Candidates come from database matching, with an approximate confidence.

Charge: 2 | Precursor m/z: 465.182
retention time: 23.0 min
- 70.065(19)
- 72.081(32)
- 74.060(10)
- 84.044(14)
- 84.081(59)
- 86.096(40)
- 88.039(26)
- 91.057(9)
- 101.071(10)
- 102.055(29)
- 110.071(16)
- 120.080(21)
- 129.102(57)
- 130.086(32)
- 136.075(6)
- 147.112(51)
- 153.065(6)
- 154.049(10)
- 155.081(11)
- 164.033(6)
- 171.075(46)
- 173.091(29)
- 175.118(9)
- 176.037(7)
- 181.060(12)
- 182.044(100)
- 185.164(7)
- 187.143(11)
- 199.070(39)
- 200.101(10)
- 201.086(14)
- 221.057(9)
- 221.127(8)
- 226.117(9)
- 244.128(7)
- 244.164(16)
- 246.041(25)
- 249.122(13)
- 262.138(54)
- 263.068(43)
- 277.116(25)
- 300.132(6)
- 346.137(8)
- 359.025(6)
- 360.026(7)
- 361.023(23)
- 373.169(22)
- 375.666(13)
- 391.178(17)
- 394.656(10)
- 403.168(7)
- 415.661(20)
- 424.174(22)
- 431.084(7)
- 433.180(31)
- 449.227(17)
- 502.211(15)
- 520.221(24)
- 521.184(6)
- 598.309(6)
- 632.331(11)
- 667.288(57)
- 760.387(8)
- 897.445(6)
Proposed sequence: DM(ox)FEEDK (confidence 99%)
Mods: oxidation on M2
Molecular formula: C38H56N8O17S
Monoisotopic mass: 928.3484 Da
Explained intensity: 47%
Protein: Glucose-6-phosphate isomerase (GPI, A0A671TJT3)
Residues: 53-59
Observed mass: 928.349 Da
Order not fixed by the main ion series: D1-M2
Assignments:
- y1, 147.112
- y2, 262.138
- y3, 391.178
- y4, 520.221
- y5, 667.288
- b2, 263.068
- y1-H2O, 129.102
- y1-NH3, 130.086
- y2-H2O, 244.128
- y3-H2O, 373.169
- y4-H2O, 502.211
- b2-CH4SO, 199.070
- b3-CH4SO, 346.137
- a1, 88.039
- parent-CH4SO 2+, 433.180
- int. FEED, 521.184
- imm. E-H2O, 84.044
- imm. K-NH3, 84.081
- imm. E, 102.055
- imm. F, 120.080

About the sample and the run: The biological source of the sample is Sparus aurata. Recorded for this sample: material: skin mucus; treatment: hypoxia. Cleaved with trypsin. These spectra were measured on Q Exactive.